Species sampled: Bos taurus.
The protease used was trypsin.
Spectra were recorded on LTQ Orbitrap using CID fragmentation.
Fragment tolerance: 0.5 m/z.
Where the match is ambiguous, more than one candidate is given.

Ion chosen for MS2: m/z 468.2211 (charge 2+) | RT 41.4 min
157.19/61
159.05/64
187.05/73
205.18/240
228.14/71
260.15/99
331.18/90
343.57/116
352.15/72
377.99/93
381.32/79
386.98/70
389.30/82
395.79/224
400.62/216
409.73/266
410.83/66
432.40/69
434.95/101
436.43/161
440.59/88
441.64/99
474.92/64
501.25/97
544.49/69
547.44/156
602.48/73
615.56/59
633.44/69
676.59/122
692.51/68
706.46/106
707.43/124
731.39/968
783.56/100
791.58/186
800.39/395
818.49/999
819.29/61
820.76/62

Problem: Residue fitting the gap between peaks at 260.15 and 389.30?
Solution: A residue mass of 129.04, that of glutamate (E), matches the observed gap of 129.15.

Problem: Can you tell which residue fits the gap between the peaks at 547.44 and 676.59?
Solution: The difference is 129.15, which corresponds to glutamate (E), residue mass 129.04.

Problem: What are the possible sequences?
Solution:
- SGDEKDVSV (prob. 99%)

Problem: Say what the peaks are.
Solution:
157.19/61 unknown
159.05/64 unknown
187.05/73 unknown
205.18/240 y2
228.14/71 unknown
260.15/99 b3
331.18/90 unknown
343.57/116 unknown
352.15/72 unknown
377.99/93 unknown
381.32/79 unknown
386.98/70 unknown
389.30/82 b4
395.79/224 unknown
400.62/216 unknown
409.73/266 unknown
410.83/66 unknown
432.40/69 unknown
434.95/101 unknown
436.43/161 unknown
440.59/88 unknown
441.64/99 unknown
474.92/64 unknown
501.25/97 unknown
544.49/69 unknown
547.44/156 y5
602.48/73 unknown
615.56/59 unknown
633.44/69 unknown
676.59/122 y6
692.51/68 unknown
706.46/106 unknown
707.43/124 unknown
731.39/968 b7
783.56/100 unknown
791.58/186 y7
800.39/395 b8-H2O
818.49/999 b8
819.29/61 b8 isotope
820.76/62 unknown

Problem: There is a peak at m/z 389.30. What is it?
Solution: m/z 389.30 corresponds to b4, i.e. the first 4 residues (SGDE), charge 1+.

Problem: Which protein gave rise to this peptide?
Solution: Hsp90 co-chaperone Cdc37 (CDC37, Q5EAC6), residues 372 to 380.

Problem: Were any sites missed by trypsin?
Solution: Uncut after K5; total 1.

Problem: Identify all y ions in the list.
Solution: y2, y5, y6 and y7.